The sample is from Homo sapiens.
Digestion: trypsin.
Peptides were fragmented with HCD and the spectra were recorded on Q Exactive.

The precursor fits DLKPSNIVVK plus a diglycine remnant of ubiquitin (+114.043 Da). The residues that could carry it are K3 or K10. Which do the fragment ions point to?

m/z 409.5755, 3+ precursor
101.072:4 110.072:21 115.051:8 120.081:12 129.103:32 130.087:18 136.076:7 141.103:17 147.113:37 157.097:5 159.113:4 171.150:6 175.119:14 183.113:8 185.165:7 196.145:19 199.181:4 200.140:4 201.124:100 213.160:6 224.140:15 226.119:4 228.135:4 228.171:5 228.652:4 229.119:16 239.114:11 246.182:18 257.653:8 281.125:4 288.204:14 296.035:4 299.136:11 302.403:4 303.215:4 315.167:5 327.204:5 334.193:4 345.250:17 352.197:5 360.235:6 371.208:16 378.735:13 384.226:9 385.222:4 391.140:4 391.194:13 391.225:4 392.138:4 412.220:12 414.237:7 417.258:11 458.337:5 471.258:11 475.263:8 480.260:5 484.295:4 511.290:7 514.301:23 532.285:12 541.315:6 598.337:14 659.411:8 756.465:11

Site: K3. Peptide: DLK[+114.0429]PSNIVVK. The ions y1 at 147.113, y2 at 246.182 and y3 at 345.250 fit K3 and not K10.

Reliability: 0.99
Explained peaks: 147.113 (y1), 246.182 (y2), 345.250 (y3), 458.337 (y4), 659.411 (y6), 756.465 (y7), 378.735 (y7^2), 229.119 (b2), 471.258 (b3), 129.103 (y1-H2O), 130.087 (y1-NH3), 228.171 (y2-H2O), 201.124 (a2), 281.125 (PSN-H2O internal), 299.136 (PSN internal), 315.167 (SNI internal), 327.204 (NIV internal), 412.220 (PSNI internal), 414.237 (SNIV internal), 511.290 (PSNIV internal)